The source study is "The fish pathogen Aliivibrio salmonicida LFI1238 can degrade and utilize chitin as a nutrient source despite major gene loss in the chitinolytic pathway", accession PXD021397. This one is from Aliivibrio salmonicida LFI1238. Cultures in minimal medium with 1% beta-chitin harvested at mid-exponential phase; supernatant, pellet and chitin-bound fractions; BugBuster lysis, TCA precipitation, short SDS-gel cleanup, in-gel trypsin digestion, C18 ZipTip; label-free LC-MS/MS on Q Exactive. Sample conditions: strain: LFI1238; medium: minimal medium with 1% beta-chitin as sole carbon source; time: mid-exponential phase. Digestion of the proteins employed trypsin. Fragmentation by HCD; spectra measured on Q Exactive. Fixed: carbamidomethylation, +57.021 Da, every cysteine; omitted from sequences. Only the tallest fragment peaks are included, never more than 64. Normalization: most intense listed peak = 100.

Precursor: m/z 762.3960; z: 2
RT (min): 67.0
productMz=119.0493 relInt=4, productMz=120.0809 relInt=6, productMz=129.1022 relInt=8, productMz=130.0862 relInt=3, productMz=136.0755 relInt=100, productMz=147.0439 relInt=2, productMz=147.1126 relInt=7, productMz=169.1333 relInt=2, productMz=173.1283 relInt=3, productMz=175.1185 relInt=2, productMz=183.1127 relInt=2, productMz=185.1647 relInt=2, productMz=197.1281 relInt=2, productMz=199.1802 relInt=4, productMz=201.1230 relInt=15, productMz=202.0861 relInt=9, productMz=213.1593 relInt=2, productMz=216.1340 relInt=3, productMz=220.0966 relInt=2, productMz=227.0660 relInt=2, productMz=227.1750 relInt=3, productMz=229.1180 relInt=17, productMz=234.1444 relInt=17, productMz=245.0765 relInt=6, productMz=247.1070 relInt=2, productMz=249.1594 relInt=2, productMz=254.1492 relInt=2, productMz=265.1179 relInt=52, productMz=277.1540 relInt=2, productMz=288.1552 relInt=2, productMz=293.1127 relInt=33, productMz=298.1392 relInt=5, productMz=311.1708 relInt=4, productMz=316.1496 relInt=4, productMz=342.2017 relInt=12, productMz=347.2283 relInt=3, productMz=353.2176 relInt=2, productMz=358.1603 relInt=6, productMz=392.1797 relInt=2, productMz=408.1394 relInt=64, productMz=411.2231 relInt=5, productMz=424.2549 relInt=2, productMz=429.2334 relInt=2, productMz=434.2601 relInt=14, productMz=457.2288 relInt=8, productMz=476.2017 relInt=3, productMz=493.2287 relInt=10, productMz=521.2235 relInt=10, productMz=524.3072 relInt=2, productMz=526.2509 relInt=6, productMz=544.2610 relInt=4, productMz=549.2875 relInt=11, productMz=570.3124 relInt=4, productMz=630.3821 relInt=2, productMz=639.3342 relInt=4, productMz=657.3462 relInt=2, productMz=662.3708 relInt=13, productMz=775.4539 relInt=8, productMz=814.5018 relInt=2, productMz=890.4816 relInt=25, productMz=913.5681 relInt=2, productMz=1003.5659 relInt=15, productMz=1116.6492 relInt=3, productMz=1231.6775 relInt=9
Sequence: YEDLIDIIDSISK (very high, 99%)
Calculated mass: 1522.7767 Da; Cleavages seen: 11 of 12; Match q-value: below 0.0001; Precursor neutral mass: 1522.777 Da
Ions assigned: 136.0755 is imm Y; 408.1394 is b(3); 265.1179 is a(2); 293.1127 is b(2); 890.4816 is y(8); 229.1180 is internal DL; 234.1444 is y(2); 201.1230 is internal SI; 1003.5659 is y(9); 434.2601 is y(4); 662.3708 is y(6); 342.2017 is internal DLI; 549.2875 is y(5); 521.2235 is b(4); 493.2287 is a(4); 1231.6775 is y(11); 775.4539 is y(7); 457.2288 is internal DLID; 129.1022 is y(1)-H2O; 147.1126 is y(1); 245.0765 is internal ED; 358.1603 is internal EDL; 298.1392 is internal IDS-H2O; 316.1496 is internal IDS; 199.1802 is internal LI-CO; 347.2283 is y(3); 1116.6492 is y(10); 130.0862 is y(1)-NH3; 216.1340 is y(2)-H2O; 227.1750 is internal LI; 173.1283 is internal SI-CO; 429.2334 is internal IIDS; 183.1127 is internal SI-H2O; 227.0660 is internal ED-H2O; 288.1552 is internal SIS